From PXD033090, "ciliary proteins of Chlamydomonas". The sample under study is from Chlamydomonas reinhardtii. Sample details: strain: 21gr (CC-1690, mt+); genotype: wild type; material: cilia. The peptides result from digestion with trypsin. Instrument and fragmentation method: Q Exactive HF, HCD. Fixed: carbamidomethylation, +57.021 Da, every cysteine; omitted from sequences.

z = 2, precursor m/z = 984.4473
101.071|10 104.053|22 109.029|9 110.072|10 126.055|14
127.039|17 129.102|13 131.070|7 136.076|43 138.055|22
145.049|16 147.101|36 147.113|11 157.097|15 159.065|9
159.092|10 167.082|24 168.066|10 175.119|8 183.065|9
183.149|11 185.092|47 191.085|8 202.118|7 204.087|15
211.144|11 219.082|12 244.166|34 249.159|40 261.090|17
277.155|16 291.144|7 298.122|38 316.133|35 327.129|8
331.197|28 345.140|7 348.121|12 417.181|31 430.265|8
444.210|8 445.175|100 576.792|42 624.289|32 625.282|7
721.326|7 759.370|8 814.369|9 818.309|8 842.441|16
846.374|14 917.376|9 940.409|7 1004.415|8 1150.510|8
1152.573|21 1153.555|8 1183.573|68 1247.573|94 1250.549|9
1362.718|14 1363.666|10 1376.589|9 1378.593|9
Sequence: YLPSMEPGGGSM[+15.9949]WEVSPK 0.90
Modifications: oxidation on M12
Chemical formula: C87H130N20O28S2
Calculated mass: 1966.8805 Da
Share of listed intensity explained: 52%
Bond coverage: 7 of 17
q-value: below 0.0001
Protein's organism: Chlamydomonas reinhardtii
Neutral mass: 1966.880 Da
Order not shown by the fragments: Y1-L2, P3-E6, G8-E14
Assigned peaks: {"int(PSME)": 445.18, "y12": 1247.57, "y12-CH4SO": 1183.57, "immonium Y": 136.08, "a2": 249.16, "int(PSM-H2O)": 298.12, "int(PSM)": 316.13, "y2": 244.17, "y12++": 624.29, "y3": 331.20, "immonium M": 104.05, "b2": 277.16, "y16++": 846.37, "y1-H2O": 129.10, "int(SME)": 348.12, "y1": 147.11, "immonium W": 159.09, "y16-CH4SO++": 814.37, "y4": 430.27, "y11": 1150.51, "b6": 721.33}